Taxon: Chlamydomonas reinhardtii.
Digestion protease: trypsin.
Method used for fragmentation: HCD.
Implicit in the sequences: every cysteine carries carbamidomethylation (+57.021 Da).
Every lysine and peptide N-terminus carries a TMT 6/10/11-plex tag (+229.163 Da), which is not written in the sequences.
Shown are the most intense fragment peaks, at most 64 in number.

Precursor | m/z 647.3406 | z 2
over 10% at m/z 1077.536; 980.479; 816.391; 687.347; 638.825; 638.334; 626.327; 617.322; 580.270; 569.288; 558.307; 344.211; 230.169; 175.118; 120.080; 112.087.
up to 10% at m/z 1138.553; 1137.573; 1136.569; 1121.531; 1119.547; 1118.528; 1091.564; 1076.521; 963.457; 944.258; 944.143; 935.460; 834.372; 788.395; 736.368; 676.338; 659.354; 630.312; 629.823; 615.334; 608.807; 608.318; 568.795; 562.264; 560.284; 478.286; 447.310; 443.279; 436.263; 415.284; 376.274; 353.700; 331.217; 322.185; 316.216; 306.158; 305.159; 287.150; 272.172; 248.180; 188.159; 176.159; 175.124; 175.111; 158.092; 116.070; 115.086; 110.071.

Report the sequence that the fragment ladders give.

Charge 2+ and m/z 647.3406 put the neutral mass of the precursor at 1292.667 Da.

y ions in order from the C-terminus, measured from water plus a proton (19.018):
y1 175.118: +156.100 = R
y2 331.217: +156.099 = R
y3 478.286: +147.069 = F
y5 736.368: +258.082 = perhaps E + E
Final y -> MH+: 557.31 = an unread stretch

b series, N-terminal end first, starting from the mass of a proton (1.007):
b1 344.211: +343.204 = N with the terminal +229.16
b2 443.279: +99.068 = V
b3 558.307: +115.028 = D
b4 687.347: +129.040 = E
b5 816.391: +129.044 = E
b6 963.457: +147.066 = F
b7 1119.547: +156.090 = R
Step from the last b ion to MH+ less water: 156.12 = R

The matching peptide is NVDEEFRR; 1292.668 Da is its calculated mass.

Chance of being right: 99%
Annotation: y1 = 175.12, b3 = 558.31, whole tag = 230.17, b5 = 816.39, parent-NH3^2+ = 638.83, b1 = 344.21, b4 = 687.35, parent-H2O^2+ = 638.33, imm(R-NH3) = 112.09, imm(F) = 120.08, y1-NH3 = 158.09, b7 = 1119.55, a5 = 788.40, b2 = 443.28, b6 = 963.46, b7^2+ = 560.28, y5 = 736.37, y3 = 478.29, a1 = 316.22, a4 = 659.35, a2 = 415.28, y2 = 331.22, y6-NH3 = 834.37, a7 = 1091.56, a6 = 935.46